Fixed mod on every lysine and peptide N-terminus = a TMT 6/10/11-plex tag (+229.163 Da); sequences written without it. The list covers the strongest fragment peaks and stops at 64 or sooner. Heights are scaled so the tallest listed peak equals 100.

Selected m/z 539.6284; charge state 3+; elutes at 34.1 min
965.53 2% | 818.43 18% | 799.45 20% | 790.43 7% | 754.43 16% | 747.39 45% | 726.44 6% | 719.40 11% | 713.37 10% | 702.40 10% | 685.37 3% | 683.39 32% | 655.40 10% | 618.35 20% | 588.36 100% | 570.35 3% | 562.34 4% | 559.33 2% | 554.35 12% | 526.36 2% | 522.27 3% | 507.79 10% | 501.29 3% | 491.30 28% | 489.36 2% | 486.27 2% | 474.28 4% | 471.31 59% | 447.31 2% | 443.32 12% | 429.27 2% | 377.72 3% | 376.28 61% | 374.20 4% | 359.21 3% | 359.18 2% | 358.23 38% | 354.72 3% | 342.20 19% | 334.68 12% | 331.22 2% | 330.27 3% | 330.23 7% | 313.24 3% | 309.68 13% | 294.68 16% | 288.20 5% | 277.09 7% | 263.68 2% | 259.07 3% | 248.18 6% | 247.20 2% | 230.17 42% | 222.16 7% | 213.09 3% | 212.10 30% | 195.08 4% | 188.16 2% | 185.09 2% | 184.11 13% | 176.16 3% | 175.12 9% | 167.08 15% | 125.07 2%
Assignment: QIM[Oxidation]EAPNPDK
How sure: 0.99
Elemental formula: C64[13C]8H119N15[15N]2O22S
Monoisotopic mass: 1615.8645 Da
Error: -0.7 ppm
Backbone bonds with an ion: 9 of 9
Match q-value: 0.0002
Protein match: 5-demethoxyubiquinone hydroxylase, mitochondrial (Coq7, Q9W3W4)
Species: Drosophila melanogaster
Precursor neutral mass: 1615.863 Da
Stretches of unproven order: none
Peak assignments:
184.11,int PN-CO
185.09,int PD-CO
212.10,int PN
213.09,int PD
230.17,cleaved tag
259.07,int M[Oxidation]E-H2O
277.09,int M[Oxidation]E
294.68,y3++
330.23,a1
358.23,b1
376.28,y1
443.32,a2
471.31,b2
474.28,y2-NH3
491.30,y2
554.35,b3-CH4SO
570.35,y3-H2O
588.36,y3
618.35,b3
683.39,b4-CH4SO
685.37,y4-NH3
702.40,y4
719.40,a4
747.39,b4
754.43,b5-CH4SO
790.43,a5
799.45,y5
818.43,b5
965.53,b7-CH4SO

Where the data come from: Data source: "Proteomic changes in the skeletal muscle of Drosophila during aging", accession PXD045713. Sample origin: Drosophila melanogaster. Conditions of this sample: run type: fraction series; strain: w1118; material: thorax (skeletal muscle), male; mixed conditions: age 1 week and 8 weeks; fraction: 14. For digestion, trypsin was used. Acquisition: HCD on Orbitrap Fusion.